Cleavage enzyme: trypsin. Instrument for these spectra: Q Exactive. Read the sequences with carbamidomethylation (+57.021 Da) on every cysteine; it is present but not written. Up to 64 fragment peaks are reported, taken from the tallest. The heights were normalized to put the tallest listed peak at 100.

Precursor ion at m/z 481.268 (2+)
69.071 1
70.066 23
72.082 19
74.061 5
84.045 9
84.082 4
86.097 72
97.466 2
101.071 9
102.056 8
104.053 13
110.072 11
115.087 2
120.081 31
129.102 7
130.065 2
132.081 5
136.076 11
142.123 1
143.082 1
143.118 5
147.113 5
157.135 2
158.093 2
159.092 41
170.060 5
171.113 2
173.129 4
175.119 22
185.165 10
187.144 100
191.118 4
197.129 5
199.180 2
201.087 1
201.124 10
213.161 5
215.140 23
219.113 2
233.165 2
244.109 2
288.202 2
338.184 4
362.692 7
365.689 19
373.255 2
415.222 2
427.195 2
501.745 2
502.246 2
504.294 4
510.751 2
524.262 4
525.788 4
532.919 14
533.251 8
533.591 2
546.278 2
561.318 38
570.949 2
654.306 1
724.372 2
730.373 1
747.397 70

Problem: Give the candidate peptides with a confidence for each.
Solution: TLWGMVVR [near certain]

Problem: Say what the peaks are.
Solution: 175.119 (y1 +R) | 373.255 (y3 +VV) | 504.294 (y4 +M) | 561.318 (y5 +G) | 747.397 (y6 +W) | 215.140 (b2 +TL) | 158.093 (y1-NH3) | 730.373 (y6-NH3) | 365.689 (y6-NH3++) | 197.129 (b2-H2O) | 74.061 (a1) | 187.144 (a2) | 244.109 (internal WG) | 72.082 (immonium V) | 86.097 (immonium L/I) | 104.053 (immonium M) | 159.092 (immonium W)

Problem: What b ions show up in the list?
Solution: b2.

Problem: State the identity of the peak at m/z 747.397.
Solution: The m/z 747.397 peak is y6, meaning the last 6 residues (WGMVVR), charge 1+.